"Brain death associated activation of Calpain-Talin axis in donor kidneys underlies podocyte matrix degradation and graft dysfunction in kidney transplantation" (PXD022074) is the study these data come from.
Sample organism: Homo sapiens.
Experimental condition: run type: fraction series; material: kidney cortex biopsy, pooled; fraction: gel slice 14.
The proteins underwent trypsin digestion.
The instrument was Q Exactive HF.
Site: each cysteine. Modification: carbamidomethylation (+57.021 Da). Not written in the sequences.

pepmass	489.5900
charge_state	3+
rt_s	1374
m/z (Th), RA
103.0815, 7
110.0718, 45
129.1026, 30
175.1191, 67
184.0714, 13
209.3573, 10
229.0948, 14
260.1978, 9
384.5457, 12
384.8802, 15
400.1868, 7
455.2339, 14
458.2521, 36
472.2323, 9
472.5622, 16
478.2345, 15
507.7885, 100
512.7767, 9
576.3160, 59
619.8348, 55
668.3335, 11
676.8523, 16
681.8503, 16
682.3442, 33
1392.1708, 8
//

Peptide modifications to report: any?
No.

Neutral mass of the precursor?
The value is 1465.748 Da, the product of (m/z − 1.00728) and 3.

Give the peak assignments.
175.12: y1 | 458.25: y7^2 | 507.79: y8^2 | 576.32: y9^2 | 384.55: y9^3 | 619.83: y10^2 | 676.85: y11^2 | 229.09: b2 | 668.33: y11-NH3^2 | 110.07: immonium H | 384.88: y9^3 isotope

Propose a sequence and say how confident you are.
* NNSHVNREEVIR [90%]